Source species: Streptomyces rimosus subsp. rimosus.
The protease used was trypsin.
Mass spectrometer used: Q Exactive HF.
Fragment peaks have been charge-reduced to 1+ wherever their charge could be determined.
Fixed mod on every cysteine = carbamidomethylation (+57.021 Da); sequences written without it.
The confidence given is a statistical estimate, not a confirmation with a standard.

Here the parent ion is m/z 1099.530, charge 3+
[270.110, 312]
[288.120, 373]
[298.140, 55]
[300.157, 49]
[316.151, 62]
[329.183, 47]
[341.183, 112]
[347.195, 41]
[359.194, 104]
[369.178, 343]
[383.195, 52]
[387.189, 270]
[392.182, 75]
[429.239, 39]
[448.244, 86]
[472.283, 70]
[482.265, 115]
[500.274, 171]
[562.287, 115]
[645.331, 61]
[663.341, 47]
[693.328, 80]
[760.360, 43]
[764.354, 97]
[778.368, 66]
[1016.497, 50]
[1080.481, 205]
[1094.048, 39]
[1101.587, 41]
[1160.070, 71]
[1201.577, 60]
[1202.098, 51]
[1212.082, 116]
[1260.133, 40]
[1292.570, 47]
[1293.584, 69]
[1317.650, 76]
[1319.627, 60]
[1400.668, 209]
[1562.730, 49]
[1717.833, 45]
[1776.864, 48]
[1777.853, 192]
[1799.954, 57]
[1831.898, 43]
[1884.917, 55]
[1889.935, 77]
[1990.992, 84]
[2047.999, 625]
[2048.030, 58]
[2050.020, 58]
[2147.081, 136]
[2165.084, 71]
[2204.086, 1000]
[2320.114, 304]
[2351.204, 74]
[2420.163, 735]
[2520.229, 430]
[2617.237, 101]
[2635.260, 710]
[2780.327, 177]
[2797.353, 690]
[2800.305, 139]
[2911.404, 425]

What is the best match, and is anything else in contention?
ADTVLYDVTDGVGTITLNRPDAMNAMNTEAK (confident)

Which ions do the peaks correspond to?
270.110 [b3-H2O] | 288.120 [b3] | 298.140 [int(DTV-H2O)] | 316.151 [int(DTV)] | 329.183 [y3-H2O] | 347.195 [y3] | 359.194 [a4] | 369.178 [b4-H2O] | 387.189 [b4] | 392.182 [int(LYD)] | 429.239 [int(DTVL)] | 448.244 [y4] | 472.283 [a5] | 482.265 [b5-H2O] | 500.274 [b5] | 562.287 [y5] | 645.331 [b6-H2O] | 663.341 [b6] | 693.328 [y6] | 760.360 [b7-H2O] | 764.354 [y7] | 778.368 [b7] | 1080.481 [y10] | 1094.048 [y21-NH3++] | 1160.070 [y22++] | 1201.577 [b23-NH3++] | 1202.098 [y23-NH3++] | 1260.133 [y24++] | 1292.570 [y12] | 1293.584 [y12 iso1] | 1317.650 [y25++] | 1562.730 [y14] | 1776.864 [y16] | 1831.898 [b18-NH3] | 1889.935 [y17] | 1990.992 [y18] | 2047.999 [y19] | 2147.081 [y20] | 2204.086 [y21] | 2420.163 [y23] | 2617.237 [y25-NH3] | 2780.327 [y26-NH3] | 2797.353 [y26]